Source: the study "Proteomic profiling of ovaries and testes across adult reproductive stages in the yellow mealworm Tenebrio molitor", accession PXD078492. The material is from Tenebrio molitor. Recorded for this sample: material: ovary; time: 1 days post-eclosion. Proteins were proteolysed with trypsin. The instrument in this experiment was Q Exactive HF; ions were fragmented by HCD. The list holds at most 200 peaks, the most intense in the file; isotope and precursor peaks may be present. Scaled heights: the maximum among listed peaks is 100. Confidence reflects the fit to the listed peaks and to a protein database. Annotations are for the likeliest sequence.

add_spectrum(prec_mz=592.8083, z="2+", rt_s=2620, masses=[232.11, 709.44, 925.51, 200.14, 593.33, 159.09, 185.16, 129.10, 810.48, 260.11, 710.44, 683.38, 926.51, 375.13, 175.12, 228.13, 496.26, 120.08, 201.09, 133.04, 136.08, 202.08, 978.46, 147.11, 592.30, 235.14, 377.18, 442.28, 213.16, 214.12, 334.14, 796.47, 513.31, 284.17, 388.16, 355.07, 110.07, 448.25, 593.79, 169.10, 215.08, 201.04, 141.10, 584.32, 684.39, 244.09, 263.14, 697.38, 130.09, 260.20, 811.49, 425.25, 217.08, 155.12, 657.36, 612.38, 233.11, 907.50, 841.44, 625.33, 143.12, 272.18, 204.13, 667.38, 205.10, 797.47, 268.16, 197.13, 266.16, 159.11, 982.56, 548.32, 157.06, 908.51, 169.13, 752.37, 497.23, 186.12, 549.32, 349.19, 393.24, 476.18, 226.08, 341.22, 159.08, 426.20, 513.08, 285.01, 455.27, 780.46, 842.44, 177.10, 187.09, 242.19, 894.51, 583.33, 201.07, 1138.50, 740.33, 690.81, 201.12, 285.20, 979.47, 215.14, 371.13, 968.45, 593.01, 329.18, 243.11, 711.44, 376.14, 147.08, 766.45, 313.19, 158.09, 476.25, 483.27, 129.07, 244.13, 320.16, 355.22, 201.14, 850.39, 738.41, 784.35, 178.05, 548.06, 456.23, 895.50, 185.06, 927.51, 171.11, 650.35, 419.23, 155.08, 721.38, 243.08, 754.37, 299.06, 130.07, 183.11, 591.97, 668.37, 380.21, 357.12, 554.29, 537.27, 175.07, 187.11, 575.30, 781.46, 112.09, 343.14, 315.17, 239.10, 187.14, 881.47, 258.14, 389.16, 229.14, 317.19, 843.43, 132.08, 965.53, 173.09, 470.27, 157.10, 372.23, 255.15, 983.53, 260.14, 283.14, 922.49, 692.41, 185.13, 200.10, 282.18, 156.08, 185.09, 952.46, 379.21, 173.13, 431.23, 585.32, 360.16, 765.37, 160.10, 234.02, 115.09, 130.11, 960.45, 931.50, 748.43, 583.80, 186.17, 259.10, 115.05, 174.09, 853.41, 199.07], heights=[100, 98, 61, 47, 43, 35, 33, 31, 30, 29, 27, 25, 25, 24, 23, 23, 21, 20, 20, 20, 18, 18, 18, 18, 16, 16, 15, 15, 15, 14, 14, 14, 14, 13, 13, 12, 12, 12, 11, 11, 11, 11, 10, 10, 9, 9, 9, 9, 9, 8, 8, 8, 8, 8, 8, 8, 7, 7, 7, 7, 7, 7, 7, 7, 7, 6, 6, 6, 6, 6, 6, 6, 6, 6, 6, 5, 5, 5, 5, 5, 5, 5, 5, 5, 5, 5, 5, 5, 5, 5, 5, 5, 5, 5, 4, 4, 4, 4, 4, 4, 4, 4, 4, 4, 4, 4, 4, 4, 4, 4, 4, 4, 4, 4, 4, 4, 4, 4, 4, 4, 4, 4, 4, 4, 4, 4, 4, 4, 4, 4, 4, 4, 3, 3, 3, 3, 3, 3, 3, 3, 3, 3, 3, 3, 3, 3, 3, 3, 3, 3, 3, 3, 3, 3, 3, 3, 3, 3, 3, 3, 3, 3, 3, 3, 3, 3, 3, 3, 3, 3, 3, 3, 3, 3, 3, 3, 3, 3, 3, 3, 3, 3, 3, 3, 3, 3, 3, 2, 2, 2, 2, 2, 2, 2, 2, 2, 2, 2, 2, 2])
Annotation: 232.11 a2, 709.44 y7, 925.51 y9, 810.48 y8, 260.11 b2, 710.44 y7 isotope, 926.51 y9 isotope, 375.13 b3, 175.12 y1, 133.04 a1, 442.28 y4, 513.31 y5, 811.49 y8 isotope, 425.25 y4-NH3, 612.38 y6, 233.11 a2 isotope, 907.50 y9-H2O, 268.16 int PVA, 908.51 y9-H2O isotope, 476.18 b4, 711.44 y7 2nd isotope, 376.14 b3 isotope, 158.09 y1-NH3, 355.22 y7^2, 357.12 b3-H2O, 112.09 immonium R-NH3, 692.41 y7-NH3, 583.80 precursor-H2O^2
Rank 1: C[+57.0215]VDTPVAPVAR
Match probability: 0.99
Not ruled out: n/a
PTMs: carbamidomethylation on C1; Formula: C50H85N15O16S; Share of listed intensity explained: 32%; Bonds covered: 7 of 10; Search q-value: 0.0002; Source protein: Uncharacterized protein (GEV33_005291, A0A8J6HN71); Position in protein: 486-496; Order not fixed by the main ion series: C1-V2, P8-A10